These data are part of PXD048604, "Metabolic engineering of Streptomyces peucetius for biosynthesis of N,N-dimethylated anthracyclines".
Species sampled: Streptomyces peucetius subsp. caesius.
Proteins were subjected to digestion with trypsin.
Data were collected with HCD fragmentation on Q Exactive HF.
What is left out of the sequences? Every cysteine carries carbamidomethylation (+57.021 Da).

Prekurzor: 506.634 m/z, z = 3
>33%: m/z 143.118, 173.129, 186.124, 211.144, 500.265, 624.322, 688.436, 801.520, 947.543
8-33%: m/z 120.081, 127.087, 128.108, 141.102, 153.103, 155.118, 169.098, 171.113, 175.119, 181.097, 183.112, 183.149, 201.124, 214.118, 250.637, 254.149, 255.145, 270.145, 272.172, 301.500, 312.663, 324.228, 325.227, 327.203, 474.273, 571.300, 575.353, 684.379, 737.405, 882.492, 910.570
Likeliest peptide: GLTVSLPLLPGHGTR - 0.90
PTMs: none | Chemical formula: C68H116N20O19 | Calculated mass: 1516.8726 Da | Backbone bonds with an ion: 5 of 14 | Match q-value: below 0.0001 | Source protein: Alpha/beta fold hydrolase (OGH68_09305, A0ABY6I3V8) | Residues: 43-57 | Taxon: Streptomyces peucetius | Stretches of unproven order: G1-L2, T3-L6, P7-L8, P10-T14
Fragment annotation: 143.118 (a_2), 153.103 (b_2-18), 171.113 (b_2), 175.119 (y_1), 254.149 (b_3-18), 312.663 (y_6^2), 324.228 (internal-LPL), 474.273 (y_9^2), 624.322 (y_6), 737.405 (y_7), 947.543 (y_9)